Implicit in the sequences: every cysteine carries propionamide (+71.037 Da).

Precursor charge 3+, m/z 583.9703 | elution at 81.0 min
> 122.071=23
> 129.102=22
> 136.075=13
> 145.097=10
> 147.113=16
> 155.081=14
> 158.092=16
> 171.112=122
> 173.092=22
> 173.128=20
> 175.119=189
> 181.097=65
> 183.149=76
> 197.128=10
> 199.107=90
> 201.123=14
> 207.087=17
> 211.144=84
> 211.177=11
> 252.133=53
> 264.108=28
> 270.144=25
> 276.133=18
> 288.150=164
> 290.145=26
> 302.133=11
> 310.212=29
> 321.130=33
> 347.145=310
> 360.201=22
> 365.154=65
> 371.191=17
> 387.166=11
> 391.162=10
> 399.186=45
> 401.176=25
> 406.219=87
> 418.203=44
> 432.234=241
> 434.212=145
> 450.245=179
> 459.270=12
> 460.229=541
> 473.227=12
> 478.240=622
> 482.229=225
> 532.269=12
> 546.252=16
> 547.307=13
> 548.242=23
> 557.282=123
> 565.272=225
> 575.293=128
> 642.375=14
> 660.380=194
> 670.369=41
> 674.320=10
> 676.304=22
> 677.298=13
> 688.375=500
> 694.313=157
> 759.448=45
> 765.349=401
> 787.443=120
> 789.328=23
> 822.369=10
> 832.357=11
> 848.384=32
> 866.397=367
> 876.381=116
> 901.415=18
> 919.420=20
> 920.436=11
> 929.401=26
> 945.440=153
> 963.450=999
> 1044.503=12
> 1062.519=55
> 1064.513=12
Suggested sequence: GVM[Oxidation]GTILTM[Oxidation]VRTEGPR
Estimated probability: 0.60
Measured neutral mass: 1748.889 Da
Fragment assignments: 175.119 = y1, 1062.519 = y9, 575.293 = b6, 688.375 = b7, 158.092 = y1-NH3, 557.282 = b6-H2O, 670.369 = b7-H2O, 129.102 = a2, 276.133 = a3

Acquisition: The origin of the sample is Homo sapiens. Sample conditions: material: brain tissue, Brodmann area 39; extract: sarkosyl-insoluble fraction; clinical group: corticobasal degeneration. Enzyme: trypsin. Fragmentation: HCD; instrument: Q Exactive HF.